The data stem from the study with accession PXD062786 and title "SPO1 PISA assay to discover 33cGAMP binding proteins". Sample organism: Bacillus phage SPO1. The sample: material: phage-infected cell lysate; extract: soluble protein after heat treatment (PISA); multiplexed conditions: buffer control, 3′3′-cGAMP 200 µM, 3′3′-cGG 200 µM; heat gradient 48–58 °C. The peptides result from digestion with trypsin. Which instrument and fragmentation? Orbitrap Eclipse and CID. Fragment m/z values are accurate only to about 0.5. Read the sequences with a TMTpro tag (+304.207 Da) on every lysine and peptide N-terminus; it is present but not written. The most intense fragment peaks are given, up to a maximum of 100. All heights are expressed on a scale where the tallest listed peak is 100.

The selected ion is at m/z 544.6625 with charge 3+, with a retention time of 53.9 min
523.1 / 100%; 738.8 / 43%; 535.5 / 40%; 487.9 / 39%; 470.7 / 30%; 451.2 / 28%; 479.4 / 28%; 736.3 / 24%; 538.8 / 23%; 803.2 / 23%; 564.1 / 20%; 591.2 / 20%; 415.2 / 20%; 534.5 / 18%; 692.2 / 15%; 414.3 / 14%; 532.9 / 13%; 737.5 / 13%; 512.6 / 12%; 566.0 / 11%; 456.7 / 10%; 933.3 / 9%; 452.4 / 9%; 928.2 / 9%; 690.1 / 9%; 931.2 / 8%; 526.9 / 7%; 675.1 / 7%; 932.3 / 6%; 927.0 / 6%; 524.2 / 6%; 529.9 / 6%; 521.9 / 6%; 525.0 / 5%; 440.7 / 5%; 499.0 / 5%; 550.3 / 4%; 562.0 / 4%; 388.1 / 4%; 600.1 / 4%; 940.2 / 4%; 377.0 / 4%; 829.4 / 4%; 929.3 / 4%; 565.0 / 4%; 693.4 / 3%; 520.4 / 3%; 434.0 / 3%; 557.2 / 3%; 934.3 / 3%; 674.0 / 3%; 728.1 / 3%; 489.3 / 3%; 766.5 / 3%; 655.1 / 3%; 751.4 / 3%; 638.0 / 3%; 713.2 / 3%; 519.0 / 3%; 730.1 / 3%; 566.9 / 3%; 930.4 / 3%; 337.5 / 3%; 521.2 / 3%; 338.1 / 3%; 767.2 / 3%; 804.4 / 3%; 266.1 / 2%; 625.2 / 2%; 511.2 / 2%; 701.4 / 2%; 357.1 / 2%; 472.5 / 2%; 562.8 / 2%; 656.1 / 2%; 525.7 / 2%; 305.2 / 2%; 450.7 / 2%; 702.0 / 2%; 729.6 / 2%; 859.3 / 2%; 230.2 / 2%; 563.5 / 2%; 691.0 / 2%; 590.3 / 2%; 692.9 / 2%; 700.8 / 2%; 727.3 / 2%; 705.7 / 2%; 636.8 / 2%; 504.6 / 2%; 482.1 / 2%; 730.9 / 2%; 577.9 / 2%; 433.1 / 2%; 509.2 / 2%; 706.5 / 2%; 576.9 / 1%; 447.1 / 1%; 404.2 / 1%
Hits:
#1 QEQIHQLK - 0.98
Modified residues: only the fixed ones
Formula: C60[13C]14H124N16[15N]4O20
Bond coverage: 6 of 7
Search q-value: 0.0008
Measured neutral mass: 1630.966 Da
Residues the ladder does not order: Q1-E2
Peaks accounted for:
y4 2+ 415.2
y1 451.2
b5 2+ 470.7
b6 2+ 534.5
y6 2+ 535.5
p-H2O 3+ 538.8
b2 562.0
y2 564.1
y2 13C 565.0
b7 2+ or y7-H2O 2+ 591.2
b3 690.1
b3 13C 691.0
y3 692.2
b4 803.2
b4 13C 804.4
y4 829.4
b5 940.2